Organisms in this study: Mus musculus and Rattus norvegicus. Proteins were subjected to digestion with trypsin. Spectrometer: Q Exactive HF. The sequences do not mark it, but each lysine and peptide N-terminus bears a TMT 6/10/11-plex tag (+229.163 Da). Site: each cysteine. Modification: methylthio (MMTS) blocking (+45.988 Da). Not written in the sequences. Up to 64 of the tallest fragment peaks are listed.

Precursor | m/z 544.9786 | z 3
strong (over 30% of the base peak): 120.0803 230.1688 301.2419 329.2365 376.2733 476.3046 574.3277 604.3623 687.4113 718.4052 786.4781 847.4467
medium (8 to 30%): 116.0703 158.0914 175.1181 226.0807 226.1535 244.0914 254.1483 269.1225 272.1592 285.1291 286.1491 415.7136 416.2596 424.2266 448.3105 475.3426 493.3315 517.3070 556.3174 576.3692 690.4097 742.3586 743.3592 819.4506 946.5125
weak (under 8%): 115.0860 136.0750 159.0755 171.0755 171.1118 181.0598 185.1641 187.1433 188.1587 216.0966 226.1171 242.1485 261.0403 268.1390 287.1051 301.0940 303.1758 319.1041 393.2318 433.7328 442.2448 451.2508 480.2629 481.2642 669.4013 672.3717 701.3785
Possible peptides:
  VFQNEVLGTLQR, probability 99%
Calculated monoisotopic mass: 1631.9198 Da | Mass error: -3.6 ppm | Bonds covered: 11 of 11 | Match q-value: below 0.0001 | Measured neutral mass: 1631.914 Da
Explained peaks: y1 175.12 | y2 303.18 | y3 416.26 | y4 517.31 | y5 574.33 | y6 687.41 | y7 786.48 | b1 329.24 | b2 476.30 | b3 604.36 | b4 718.41 | b5 847.45 | b6 946.51 | y1-NH3 158.09 | y2-NH3 286.15 | y5-H2O 556.32 | y6-H2O 669.40 | b4-NH3 701.38 | a1 301.24 | a2 448.31 | a3 576.37 | a4 690.41 | a5 819.45 | GT internal 159.08 | LG internal 171.11 | NE-CO internal 216.10 | NE-H2O internal 226.08 | LQ internal 242.15 | NE internal 244.09 | LGT-H2O internal 254.15 | LGT internal 272.16 | F immonium 120.08 | whole tag 230.17